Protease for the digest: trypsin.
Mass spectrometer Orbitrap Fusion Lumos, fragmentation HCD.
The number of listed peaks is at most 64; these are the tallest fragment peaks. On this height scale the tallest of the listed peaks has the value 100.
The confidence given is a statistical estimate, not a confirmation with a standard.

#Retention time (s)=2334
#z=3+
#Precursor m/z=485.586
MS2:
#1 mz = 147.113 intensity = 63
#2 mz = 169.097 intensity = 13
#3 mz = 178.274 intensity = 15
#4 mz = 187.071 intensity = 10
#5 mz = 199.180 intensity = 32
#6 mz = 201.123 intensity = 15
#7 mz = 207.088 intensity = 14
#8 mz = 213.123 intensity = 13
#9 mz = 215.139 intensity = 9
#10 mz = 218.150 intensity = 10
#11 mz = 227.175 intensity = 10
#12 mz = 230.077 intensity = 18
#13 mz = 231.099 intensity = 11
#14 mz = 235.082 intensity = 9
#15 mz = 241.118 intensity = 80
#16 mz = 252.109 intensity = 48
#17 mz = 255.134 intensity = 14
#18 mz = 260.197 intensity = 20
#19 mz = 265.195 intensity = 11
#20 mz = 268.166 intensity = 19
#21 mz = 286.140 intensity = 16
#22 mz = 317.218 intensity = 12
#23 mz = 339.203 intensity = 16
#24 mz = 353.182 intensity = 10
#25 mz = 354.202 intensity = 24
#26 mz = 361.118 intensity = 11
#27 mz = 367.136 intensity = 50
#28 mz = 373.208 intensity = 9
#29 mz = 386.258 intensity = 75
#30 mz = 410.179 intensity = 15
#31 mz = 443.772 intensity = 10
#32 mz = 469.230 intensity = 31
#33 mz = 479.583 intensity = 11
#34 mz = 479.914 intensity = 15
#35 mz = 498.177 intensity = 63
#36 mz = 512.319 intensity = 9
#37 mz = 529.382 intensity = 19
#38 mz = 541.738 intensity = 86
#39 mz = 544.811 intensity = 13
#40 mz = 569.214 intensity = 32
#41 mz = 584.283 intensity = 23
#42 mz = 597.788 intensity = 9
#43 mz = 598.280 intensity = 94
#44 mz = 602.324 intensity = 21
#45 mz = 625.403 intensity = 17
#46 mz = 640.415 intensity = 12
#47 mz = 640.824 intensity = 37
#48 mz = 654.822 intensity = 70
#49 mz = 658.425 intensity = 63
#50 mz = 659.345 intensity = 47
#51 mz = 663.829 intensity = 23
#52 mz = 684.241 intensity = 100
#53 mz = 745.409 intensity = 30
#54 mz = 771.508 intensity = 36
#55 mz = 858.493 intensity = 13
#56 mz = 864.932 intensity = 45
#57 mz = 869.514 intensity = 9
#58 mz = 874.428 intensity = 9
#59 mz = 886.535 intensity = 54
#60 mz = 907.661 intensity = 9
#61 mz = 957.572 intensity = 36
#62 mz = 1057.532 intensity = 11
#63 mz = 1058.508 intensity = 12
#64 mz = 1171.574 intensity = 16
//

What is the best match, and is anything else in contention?
HNDMADLERLLK
Confidence in the match: very strong

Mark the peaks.
147.113 y1 +K
260.197 y2 +L
529.382 y4 +RL
265.195 y4++
658.425 y5 +E
771.508 y6 +L
386.258 y6++
886.535 y7 +D
443.772 y7++
957.572 y8 +A
544.811 y9++ +M
602.324 y10++ +D
659.345 y11++ +N
252.109 b2 +HN
367.136 b3 +D
498.177 b4 +M
569.214 b5 +A
684.241 b6 +D
541.738 b9++ +LER
598.280 b10++ +L
654.822 b11++ +L
640.415 y5-H2O
869.514 y7-NH3
235.082 b2-NH3
479.583 precursor-H2O+++
479.914 precursor-NH3+++
187.071 AD internal
199.180 LL-CO internal
227.175 LL internal
230.077 ND internal
361.118 NDM internal
512.319 LERL internal

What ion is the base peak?
The ion b6 gives the peak at m/z 684.241; it corresponds to the first 6 residues (HNDMAD), charge 1+.

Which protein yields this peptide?
Serine palmitoyltransferase 1 (SPTLC1, O15269, Homo sapiens), residues 211 to 222.